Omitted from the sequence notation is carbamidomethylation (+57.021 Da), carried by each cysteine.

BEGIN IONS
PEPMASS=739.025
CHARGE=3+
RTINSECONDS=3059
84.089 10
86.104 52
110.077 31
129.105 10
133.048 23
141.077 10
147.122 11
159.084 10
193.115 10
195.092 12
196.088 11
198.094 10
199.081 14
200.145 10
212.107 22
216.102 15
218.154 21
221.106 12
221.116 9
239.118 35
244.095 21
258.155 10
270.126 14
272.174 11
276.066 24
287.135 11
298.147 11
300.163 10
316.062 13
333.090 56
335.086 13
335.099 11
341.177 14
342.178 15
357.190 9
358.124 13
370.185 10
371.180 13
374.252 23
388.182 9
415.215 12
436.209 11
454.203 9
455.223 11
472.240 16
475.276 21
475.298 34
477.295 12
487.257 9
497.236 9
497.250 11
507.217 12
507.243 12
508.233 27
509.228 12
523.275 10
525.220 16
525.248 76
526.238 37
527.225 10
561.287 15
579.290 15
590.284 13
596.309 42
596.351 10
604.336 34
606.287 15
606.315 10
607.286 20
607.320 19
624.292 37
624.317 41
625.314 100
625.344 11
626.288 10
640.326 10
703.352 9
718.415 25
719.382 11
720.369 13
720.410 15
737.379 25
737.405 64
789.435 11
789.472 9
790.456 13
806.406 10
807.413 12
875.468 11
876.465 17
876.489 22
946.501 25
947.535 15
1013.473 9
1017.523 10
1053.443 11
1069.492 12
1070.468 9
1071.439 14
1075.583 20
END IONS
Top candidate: not identified
Neutral mass: 2214.053 Da

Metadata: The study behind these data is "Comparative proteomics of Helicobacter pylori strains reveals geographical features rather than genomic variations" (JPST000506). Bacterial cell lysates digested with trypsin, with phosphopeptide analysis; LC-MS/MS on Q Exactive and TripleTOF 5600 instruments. Experimental condition: organism: Helicobacter pylori. Digest: trypsin.